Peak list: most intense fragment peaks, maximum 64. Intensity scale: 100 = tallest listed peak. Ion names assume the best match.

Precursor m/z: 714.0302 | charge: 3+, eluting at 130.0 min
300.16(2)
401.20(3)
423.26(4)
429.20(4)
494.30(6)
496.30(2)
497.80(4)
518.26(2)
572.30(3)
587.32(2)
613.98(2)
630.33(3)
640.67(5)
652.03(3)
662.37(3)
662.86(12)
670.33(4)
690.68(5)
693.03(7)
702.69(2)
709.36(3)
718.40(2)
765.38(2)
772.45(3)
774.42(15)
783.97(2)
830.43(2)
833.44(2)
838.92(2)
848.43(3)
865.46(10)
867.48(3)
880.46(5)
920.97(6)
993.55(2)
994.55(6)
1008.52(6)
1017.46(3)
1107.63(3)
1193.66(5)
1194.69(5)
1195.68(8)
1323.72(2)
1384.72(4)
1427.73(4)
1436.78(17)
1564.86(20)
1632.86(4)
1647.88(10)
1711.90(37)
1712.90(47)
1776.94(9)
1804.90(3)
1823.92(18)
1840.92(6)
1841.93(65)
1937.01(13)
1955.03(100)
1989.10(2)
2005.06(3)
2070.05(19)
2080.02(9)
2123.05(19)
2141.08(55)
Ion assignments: no ion series assigned
Possible identities: no peptide assigned
Measured neutral mass: 2139.069 Da

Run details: Material from Homo sapiens was analysed. For digestion, trypsin was used. The spectra were recorded on timsTOF Pro 2.